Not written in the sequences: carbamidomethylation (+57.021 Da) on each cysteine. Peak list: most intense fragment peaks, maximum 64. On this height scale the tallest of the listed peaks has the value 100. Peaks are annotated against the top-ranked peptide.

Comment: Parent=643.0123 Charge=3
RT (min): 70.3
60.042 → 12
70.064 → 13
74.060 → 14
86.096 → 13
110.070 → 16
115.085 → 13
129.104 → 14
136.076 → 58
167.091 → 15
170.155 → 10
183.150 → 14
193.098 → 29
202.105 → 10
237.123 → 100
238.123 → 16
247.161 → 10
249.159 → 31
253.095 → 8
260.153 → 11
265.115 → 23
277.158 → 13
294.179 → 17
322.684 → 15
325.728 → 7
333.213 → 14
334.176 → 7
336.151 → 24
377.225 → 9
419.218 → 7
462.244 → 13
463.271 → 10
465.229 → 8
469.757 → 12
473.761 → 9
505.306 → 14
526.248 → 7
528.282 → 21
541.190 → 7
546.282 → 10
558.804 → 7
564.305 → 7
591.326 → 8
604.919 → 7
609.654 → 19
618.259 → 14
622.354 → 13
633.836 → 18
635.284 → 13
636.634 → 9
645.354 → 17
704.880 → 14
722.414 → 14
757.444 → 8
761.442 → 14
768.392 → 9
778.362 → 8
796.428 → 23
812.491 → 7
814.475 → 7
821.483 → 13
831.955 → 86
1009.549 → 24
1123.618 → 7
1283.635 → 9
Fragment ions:
74.060	y1++
167.091	y3++
322.684	y6++
757.444	y7
814.475	y8
796.428	y15++
831.955	y16++
265.115	b2
336.151	b3
237.123	a2
253.095	int. HD
70.064	Imm-P
86.096	Imm-L/I
110.070	Imm-H
136.076	Imm-Y
Sequences that fit:
#1 TYAALILHDDGIPITADK: 45%

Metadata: The analysed material came from Morus alba. Sample details: material: suspension culture cells; extract: total protein, phenol extraction, tryptic digest; treatment: control (unelicited); time: 24 h. The proteins underwent trypsin digestion. MS2 spectra: CID, acquired on 6550 iFunnel Q-TOF LC/MS.